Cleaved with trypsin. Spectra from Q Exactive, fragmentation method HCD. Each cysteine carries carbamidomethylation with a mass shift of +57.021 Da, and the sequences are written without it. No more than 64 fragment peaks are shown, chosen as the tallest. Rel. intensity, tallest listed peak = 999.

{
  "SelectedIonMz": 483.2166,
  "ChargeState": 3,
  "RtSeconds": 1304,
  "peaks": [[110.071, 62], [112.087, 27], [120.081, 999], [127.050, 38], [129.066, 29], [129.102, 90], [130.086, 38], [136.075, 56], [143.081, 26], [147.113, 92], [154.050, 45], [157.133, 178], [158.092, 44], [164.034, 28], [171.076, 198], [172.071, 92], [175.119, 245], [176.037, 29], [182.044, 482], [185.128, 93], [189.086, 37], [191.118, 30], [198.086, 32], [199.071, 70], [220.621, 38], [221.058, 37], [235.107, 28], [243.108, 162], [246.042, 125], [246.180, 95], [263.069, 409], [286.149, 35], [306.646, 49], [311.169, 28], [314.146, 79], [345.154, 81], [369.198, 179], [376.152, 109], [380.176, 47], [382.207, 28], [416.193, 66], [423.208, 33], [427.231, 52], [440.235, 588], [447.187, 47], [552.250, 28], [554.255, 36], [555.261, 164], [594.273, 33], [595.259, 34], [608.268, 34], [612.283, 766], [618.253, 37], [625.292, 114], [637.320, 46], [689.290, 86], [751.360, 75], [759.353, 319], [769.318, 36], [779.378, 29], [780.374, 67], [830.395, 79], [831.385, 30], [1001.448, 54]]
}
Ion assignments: 175.119: y1+, 369.198: y3+, 440.235: y4+, 220.621: y4++, 555.261: y5+, 612.283: y6+, 306.646: y6++, 759.353: y7+, 380.176: y7++, 830.395: y8+, 1001.448: y10+, 263.069: b2+, 376.152: b3+, 447.187: b4+, 618.253: b6+, 689.290: b7+, 158.092: y1-NH3+, 423.208: y4-NH3+, 594.273: y6-H2O+, 595.259: y6-NH3+, 199.071: b2-CH4SO+, 554.255: b6-CH4SO+, 625.292: b7-CH4SO+, 129.066: int AG, 157.133: int LA-CO, 172.071: int GN, 185.128: int LA, 243.108: int AGN, 314.146: int AGNA, 110.071: imm. H, 112.087: imm. R-NH3, 120.081: imm. F
Candidate peptides:
- DM[Oxidation]LAGNAFGDAGHR - secure, 99%
Modified residues: oxidation on M2
Elemental formula: C59H90N20O21S
Cleavages seen: 10 of 13
Observed mass: 1446.628 Da